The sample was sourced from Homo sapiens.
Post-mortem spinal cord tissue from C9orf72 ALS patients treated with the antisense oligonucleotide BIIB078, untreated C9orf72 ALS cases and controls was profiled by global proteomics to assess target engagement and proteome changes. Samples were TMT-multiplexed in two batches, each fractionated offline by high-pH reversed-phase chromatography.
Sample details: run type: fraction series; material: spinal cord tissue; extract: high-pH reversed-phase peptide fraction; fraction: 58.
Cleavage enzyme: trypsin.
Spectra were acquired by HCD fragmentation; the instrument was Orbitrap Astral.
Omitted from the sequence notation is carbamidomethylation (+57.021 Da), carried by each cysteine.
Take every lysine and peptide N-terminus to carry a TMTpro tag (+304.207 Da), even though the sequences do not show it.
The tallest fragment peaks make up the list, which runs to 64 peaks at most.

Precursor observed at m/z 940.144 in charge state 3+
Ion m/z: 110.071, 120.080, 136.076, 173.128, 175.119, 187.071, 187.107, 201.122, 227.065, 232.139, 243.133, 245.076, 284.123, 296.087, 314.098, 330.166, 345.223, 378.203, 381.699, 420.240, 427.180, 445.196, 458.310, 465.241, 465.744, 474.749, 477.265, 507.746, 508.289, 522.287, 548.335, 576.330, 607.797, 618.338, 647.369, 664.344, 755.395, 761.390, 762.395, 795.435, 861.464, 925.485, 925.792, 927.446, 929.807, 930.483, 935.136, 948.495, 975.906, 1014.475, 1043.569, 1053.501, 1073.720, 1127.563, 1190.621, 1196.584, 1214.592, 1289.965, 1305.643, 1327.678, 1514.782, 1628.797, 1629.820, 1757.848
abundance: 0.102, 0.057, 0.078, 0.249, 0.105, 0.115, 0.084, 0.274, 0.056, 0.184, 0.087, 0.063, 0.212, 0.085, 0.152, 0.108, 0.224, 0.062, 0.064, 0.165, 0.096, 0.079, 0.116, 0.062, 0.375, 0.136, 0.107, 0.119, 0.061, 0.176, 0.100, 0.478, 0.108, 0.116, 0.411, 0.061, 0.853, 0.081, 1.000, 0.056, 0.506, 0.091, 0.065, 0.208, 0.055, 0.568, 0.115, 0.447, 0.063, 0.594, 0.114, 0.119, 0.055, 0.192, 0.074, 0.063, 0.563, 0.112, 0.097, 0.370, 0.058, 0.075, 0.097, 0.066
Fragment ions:
175.119: y1
232.139: y2
345.223: y3
458.310: y4
618.338: y5
755.395: y6
378.203: y6^2
927.446: y8
1014.475: y9
507.746: y9^2
1127.563: y10
1214.592: y11
607.797: y11^2
1327.678: y12
664.344: y12^2
1628.797: y15
1757.848: y16
420.240: b1
477.265: b2
576.330: b3
647.369: b4
762.395: b5
861.464: b6
948.495: b7
1190.621: b9
1305.643: b10
1196.584: y11-18
930.483: b7-18
1043.569: b8-18
548.335: a3
173.128: SI-28 internal
187.071: AD internal
187.107: VS internal
201.122: SI internal
227.065: ED-18 internal
243.133: IE internal
245.076: ED internal
330.166: SIE internal
110.071: Imm-H
ID: DGVADVSIEDSVISLSGDHCIIGR, probability 0.99
Calculated monoisotopic mass: 2817.4139 Da
Matched intensity: 78%
Bond coverage: 21 of 23
Source protein: Superoxide dismutase [Cu-Zn] (SOD1, P00441)
Observed mass: 2817.410 Da